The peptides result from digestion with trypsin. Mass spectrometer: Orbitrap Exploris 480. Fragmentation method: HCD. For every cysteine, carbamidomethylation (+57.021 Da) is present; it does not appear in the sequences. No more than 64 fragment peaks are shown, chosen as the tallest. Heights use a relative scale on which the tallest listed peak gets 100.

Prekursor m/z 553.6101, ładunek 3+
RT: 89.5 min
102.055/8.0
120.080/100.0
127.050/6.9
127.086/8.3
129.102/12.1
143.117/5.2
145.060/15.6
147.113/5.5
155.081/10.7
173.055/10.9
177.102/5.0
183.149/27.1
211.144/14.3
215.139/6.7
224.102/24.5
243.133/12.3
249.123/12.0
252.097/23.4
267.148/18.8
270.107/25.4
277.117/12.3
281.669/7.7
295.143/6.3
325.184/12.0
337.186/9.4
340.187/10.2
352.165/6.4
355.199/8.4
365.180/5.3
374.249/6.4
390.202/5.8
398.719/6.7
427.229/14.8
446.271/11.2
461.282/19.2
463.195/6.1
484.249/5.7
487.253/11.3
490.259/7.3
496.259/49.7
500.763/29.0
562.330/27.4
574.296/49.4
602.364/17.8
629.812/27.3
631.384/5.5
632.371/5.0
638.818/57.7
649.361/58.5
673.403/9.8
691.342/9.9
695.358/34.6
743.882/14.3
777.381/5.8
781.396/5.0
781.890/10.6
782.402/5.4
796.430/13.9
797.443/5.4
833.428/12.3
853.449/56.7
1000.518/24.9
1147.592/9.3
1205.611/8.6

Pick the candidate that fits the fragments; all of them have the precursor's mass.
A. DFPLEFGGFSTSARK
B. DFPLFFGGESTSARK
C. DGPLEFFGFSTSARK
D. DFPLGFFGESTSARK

C - DGPLEFFGFSTSARK.

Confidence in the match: 99%
Identified fragments: imm E (102.055), imm F (120.080), internal GP-CO (127.086), y1-H2O (129.102), a2 (145.060), y1 (147.113), internal GP (155.081), b2 (173.055), internal PL-CO (183.149), internal PL (211.144), internal LE-CO (215.139), internal LE (243.133), internal EF-CO (249.123), b3-H2O (252.097), internal FF-CO (267.148), b3 (270.107), internal EF (277.117), y5++ (281.669), internal FF (295.143), y6++ (325.184), internal PLE (340.187), internal FFG (352.165), b4-H2O (365.180), y3 (374.249), y7-NH3++ (390.202), y7++ (398.719), y8++ (427.229), y4 (461.282), internal PLEF (487.253), y13+++ (496.259), y9++ (500.763), y5 (562.330), y10++ (574.296), y11-H2O++ (629.812), y11++ (638.818), y6 (649.361), internal PLEFFG (691.342), y12++ (695.358), y13++ (743.882), y7 (796.430), y8 (853.449), y9 (1000.518), y10 (1147.592)